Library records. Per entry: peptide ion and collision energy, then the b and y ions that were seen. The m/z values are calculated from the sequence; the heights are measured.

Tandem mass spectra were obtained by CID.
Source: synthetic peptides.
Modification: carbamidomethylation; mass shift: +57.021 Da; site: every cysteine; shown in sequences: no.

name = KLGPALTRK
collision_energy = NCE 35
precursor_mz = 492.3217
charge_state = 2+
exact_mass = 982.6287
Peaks
147.1128;32 "y1"
234.1525;8 "b5^2"
242.1863;71 "b2"
259.1765;13 "y4^2"
299.2078;42 "b3"
303.2139;33 "y2"
341.2183;15 "b7^2"
343.2214;68 "y6^2"
371.7321;209 "y7^2"
396.2605;36 "b4"
404.2616;61 "y3"
419.2689;184 "b8^2"
428.2742;999 "y8^2"
467.2976;58 "b5"
517.3456;44 "y4"
580.3817;24 "b6"
588.3828;90 "y5"
681.4294;12 "b7"
685.4355;113 "y6"
742.4570;497 "y7"
837.5305;62 "b8"
855.5411;263 "y8"

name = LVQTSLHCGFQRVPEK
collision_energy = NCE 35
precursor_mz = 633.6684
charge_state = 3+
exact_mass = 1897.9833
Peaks
187.1077;2 "y3^2"
213.1598;46 "b2"
236.6419;1 "y4^2"
276.1554;3 "y2"
341.2183;26 "b3"
373.2082;32 "y3"
390.2242;3 "b7^2"
442.2660;10 "b4"
452.2560;7 "y7^2"
470.2395;10 "b8^2"
472.2766;4 "y4"
480.7667;4 "y8^2"
498.7502;5 "b9^2"
529.2980;10 "b5"
560.7820;45 "y9^2"
572.2844;13 "b10^2"
628.3777;29 "y5"
629.3115;4 "y10^2"
636.3137;3 "b11^2"
642.3821;5 "b6"
685.8535;94 "y11^2"
714.3643;12 "b12^2"
729.3695;155 "y12^2"
756.4363;10 "y6"
763.8984;27 "b13^2"
779.4410;6 "b7"
779.8934;472 "y13^2"
812.4249;10 "b14^2"
843.9227;999 "y14^2"
876.9462;108 "b15^2"
893.4568;61 "y15^2"
903.5047;3 "y7"
939.4717;3 "b8"
960.5261;9 "y8"
996.4931;2 "b9"
1120.5568;13 "y9"
1143.5615;1 "b10"
1257.6157;1 "y10"
1271.6201;1 "b11"
1457.7318;1 "y12"

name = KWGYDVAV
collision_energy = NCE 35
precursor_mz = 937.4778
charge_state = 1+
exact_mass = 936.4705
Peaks
288.1918;2 "y3"
315.1815;27 "b2"
372.2030;21 "b3"
403.2187;12 "y4"
535.2664;101 "b4"
566.2820;13 "y5"
623.3035;12 "y6"
650.2933;504 "b5"
749.3617;905 "b6"
809.3828;247 "y7"
820.3988;999 "b7"

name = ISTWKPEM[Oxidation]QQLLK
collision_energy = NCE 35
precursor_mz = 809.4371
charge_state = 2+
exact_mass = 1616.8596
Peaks
260.1969;28 "y2"
302.1711;13 "b3"
357.2027;16 "b6^2"
373.2809;27 "y3"
453.2417;3 "y7^2"
488.2504;61 "b4"
495.2417;3 "b8^2"
501.3395;14 "y4"
559.2710;5 "b9^2"
565.8156;87 "y9^2"
616.3453;70 "b5"
623.3002;24 "b10^2"
629.3981;14 "y5"
658.8552;140 "y10^2"
679.8423;41 "b11^2"
709.3790;95 "y11^2"
713.3981;15 "b6"
736.3843;11 "b12^2"
752.8951;60 "y12^2"
776.4335;64 "y6"
842.4407;22 "b7"
905.4761;17 "y7"
989.4761;11 "b8"
1002.5289;999 "y8"
1117.5347;30 "b9"
1130.6238;143 "y9"
1245.5933;23 "b10"
1316.7031;18 "y10"
1358.6772;51 "b11"
1417.7509;9 "y11"
1471.7614;27 "b12"
1504.7828;1 "y12"

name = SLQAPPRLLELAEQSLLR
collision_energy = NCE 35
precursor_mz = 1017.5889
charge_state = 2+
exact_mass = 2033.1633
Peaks
288.2030;24 "y2"
329.1819;59 "b3"
400.2191;67 "b4"
401.2871;46 "y3"
488.3191;80 "y4"
497.2718;35 "b5"
529.7957;37 "y9^2"
553.3218;35 "b10^2"
586.3377;19 "y10^2"
594.3246;25 "b6"
616.3777;651 "y5"
645.3824;59 "b12^2"
720.9303;76 "y12^2"
745.4203;154 "y6"
750.4257;189 "b7"
769.4567;89 "y13^2"
816.4574;269 "y7"
817.9830;537 "y14^2"
853.5016;494 "y15^2"
863.5098;171 "b8"
873.9911;108 "b16^2"
917.5309;205 "y16^2"
929.5414;894 "y8"
930.5331;488 "b17^2"
976.5938;410 "b9"
1058.5841;208 "y9"
1105.6365;785 "b10"
1171.6681;294 "y10"
1218.7205;265 "b11"
1284.7522;427 "y11"
1289.7576;260 "b12"
1418.8002;999 "b13"
1537.9060;31 "y13"
1546.8588;158 "b14"
1633.8907;94 "b15"
1634.9589;79 "y14"
1705.9960;5 "y15"
1746.9749;156 "b16"
1834.0546;19 "y16"
1860.0590;479 "b17"

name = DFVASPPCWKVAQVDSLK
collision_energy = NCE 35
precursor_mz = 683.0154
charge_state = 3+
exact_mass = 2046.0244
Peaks
260.1969;4 "y2"
263.1026;128 "b2"
281.1658;1 "y5^2"
345.1951;4 "y6^2"
347.2289;5 "y3"
362.1711;130 "b3"
430.2478;2 "y8^2"
433.2082;66 "b4"
462.2558;8 "y4"
494.2953;11 "y9^2"
520.2402;90 "b5"
561.3243;14 "y5"
587.3350;6 "y10^2"
594.7789;2 "b10^2"
617.2930;14 "b6"
644.3132;34 "b11^2"
667.3503;17 "y11^2"
689.3828;10 "y6"
714.3457;6 "b7"
715.8766;22 "y12^2"
743.8610;9 "b13^2"
760.4199;18 "y7"
764.4030;586 "y13^2"
793.3952;10 "b14^2"
807.9191;586 "y14^2"
843.4376;999 "y15^2"
850.9087;9 "b15^2"
859.4883;12 "y8"
874.3763;10 "b8"
892.9718;455 "y16^2"
894.4247;199 "b16^2"
950.9667;9 "b17^2"
966.5060;2 "y17^2"
987.5833;1 "y9"
1060.4557;4 "b9"
1173.6626;1 "y10"
1188.5507;1 "b10"
1287.6190;1 "b11"
1333.6932;1 "y11"
1430.7461;1 "y12"

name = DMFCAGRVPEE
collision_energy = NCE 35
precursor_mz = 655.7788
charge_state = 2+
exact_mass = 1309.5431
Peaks
247.0747;19 "b2"
277.1030;30 "y2"
315.1663;8 "y5^2"
374.1558;591 "y3"
379.1956;29 "y7^2"
394.1431;37 "b3"
459.2109;49 "y8^2"
469.2046;27 "b8^2"
473.2242;149 "y4"
517.7310;72 "b9^2"
532.7451;197 "y9^2"
554.1738;46 "b4"
582.2523;527 "b10^2"
598.2654;185 "y10^2"
625.2109;78 "b5"
629.3253;68 "y5"
682.2324;20 "b6"
686.3468;124 "y6"
757.3839;114 "y7"
838.3334;163 "b7"
917.4146;87 "y8"
937.4019;999 "b8"
1034.4546;41 "b9"
1064.4829;30 "y9"
1163.4972;63 "b10"
1195.5234;1 "y10"

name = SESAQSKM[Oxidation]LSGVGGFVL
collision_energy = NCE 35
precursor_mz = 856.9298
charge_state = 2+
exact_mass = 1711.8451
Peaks
304.1139;11 "b3"
375.1510;15 "b4"
378.2387;3 "y3"
433.1896;3 "b8^2"
435.2602;29 "y4"
492.2816;88 "y5"
503.2096;29 "b5"
533.2477;10 "b10^2"
562.3126;16 "y11^2"
590.2416;36 "b6"
591.3501;39 "y6"
611.2926;34 "b12^2"
648.3715;118 "y7"
668.3141;62 "b14^2"
669.8579;62 "y13^2"
705.3765;27 "y14^2"
718.3366;94 "b7"
735.4036;274 "y8"
741.8483;507 "b15^2"
748.8925;133 "y15^2"
791.3825;999 "b16^2"
813.4138;87 "y16^2"
848.4876;300 "y9"
865.3720;30 "b8"
978.4561;173 "b9"
995.5230;39 "y10"
1065.4882;151 "b10"
1122.5095;44 "b11"
1123.6180;57 "y11"
1210.6500;71 "y12"
1221.5780;442 "b12"
1278.5995;61 "b13"
1335.6208;32 "b14"
1338.7086;28 "y13"
1409.7457;2 "y14"
1482.6893;35 "b15"
1496.7777;3 "y15"
1581.7577;1 "b16"
1625.8203;2 "y16"

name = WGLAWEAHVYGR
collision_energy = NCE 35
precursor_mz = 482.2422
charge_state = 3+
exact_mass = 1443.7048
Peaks
175.1190;12 "y1"
198.1055;3 "y3^2"
232.1404;8 "y2"
244.1080;94 "b2"
247.6397;4 "y4^2"
316.1692;110 "y5^2"
351.6877;307 "y6^2"
357.1921;83 "b3"
395.2037;60 "y3"
416.2090;999 "y7^2"
428.2292;55 "b4"
476.2272;492 "b8^2"
494.2722;52 "y4"
509.2487;259 "y8^2"
525.7614;10 "b9^2"
544.7672;486 "y9^2"
601.3093;418 "y10^2"
607.2931;6 "b10^2"
614.3085;18 "b5"
629.8200;383 "y11^2"
631.3311;16 "y5"
635.8038;22 "b11^2"
702.3682;16 "y6"
743.3511;19 "b6"
814.3882;1 "b7"
831.4108;6 "y7"
951.4471;2 "b8"
1017.4901;1 "y8"
1088.5272;2 "y9"

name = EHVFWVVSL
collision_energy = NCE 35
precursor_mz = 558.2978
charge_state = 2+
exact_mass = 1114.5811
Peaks
219.1339;561 "y2"
257.1264;2 "b4^2"
267.1088;6 "b2"
318.2024;190 "y3"
350.1661;1 "b5^2"
366.1772;21 "b3"
417.2708;126 "y4"
449.2345;191 "b7^2"
492.7505;999 "b8^2"
513.2456;59 "b4"
603.3501;50 "y5"
699.3250;169 "b5"
750.4185;21 "y6"
798.3933;378 "b6"
849.4869;5 "y7"
897.4617;981 "b7"
984.4938;150 "b8"
986.5458;10 "y8"